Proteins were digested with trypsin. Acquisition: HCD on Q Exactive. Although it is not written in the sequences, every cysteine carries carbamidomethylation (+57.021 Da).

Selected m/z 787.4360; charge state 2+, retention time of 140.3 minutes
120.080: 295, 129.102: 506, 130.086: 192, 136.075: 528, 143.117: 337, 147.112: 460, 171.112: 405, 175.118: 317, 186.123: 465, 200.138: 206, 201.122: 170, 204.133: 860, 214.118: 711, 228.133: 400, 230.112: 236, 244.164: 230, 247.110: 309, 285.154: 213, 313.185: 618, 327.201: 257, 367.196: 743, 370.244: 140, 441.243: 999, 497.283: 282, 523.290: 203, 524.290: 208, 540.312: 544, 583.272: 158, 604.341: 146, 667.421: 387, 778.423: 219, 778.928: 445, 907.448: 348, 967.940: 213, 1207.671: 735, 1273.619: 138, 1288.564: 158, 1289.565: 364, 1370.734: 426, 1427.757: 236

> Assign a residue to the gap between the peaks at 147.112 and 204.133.
The spacing comes out at 57.021. That corresponds to glycine (G), residue mass 57.021.

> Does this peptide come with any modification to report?
No, none.

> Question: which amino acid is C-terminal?
Lysine, written K.

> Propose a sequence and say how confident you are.
LGNLLRPLNSEYGK
How sure: 0.99
Lower-ranked matches: none

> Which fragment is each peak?
129.102 → y1-H2O
130.086 → y1-NH3
136.075 → immonium Y
143.117 → a2
147.112 → y1
171.112 → b2
186.123 → y2-H2O
200.138 → internal-NL-CO
204.133 → y2
228.133 → internal-NL
285.154 → b3
367.196 → y3
583.272 → y5
604.341 → b11^2
667.421 → b6
778.423 → precursor-H2O^2
778.928 → precursor-NH3^2
907.448 → y8
1207.671 → b11
1370.734 → b12
1427.757 → b13

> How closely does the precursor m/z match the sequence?
With a calculated m/z of 787.4385, the error comes to -3.1 ppm.

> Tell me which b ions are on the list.
b2, b3, b6, b11, b12 and b13.